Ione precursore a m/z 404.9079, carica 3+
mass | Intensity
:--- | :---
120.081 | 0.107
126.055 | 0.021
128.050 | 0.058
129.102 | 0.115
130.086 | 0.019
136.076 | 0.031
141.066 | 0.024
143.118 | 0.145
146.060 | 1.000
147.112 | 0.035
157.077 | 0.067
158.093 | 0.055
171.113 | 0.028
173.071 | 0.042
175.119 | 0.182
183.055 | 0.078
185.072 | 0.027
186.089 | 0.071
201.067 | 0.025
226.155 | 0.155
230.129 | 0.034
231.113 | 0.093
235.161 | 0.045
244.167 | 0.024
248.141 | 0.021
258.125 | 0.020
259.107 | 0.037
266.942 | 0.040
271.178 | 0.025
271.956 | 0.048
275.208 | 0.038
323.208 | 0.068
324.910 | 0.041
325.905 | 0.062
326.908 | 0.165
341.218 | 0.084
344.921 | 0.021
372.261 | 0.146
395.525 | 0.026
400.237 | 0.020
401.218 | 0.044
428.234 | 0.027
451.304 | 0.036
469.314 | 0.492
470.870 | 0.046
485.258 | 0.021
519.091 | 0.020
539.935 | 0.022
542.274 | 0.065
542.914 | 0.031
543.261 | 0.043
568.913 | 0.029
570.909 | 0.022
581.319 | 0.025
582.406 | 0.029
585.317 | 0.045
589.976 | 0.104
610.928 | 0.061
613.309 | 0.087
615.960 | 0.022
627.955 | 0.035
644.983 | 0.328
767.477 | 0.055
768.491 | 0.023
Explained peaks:
y1 +K 147.11
y2 +K 275.21
y3 +P 372.26
y4 +P 469.31
y4^2+ 235.16
y8 767.48
y1-18 129.10
y1-17 130.09
y4-18 451.30
b2-18 258.13
b2-17 259.11
b4-18 428.23
b6-18 542.27
b6-17 543.26
b7-18 613.31
a2 248.14
internal-GGA 186.09
internal-PPK 323.21
imm F 120.08
Putative IDs: {"QFGIGGALPPKK": "very strong"}
Chemical formula: C57H93N15O14
Backbone bonds with an ion: 5 of 11
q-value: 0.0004
Neutral mass: 1211.702 Da
Order not fixed by the main ion series: Q1-I4, G5-L8

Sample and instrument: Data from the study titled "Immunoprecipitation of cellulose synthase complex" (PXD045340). Derived from Arabidopsis thaliana. Recorded for this sample: material: seedlings; genotype: expressing LTi6b-GFP; treatment: control bait LTi6b-GFP; time: 10 days old; extract: GFP-Trap immunoprecipitation, on-bead trypsin digest. Cleavage enzyme: trypsin. How were the spectra acquired? On Q Exactive, using HCD.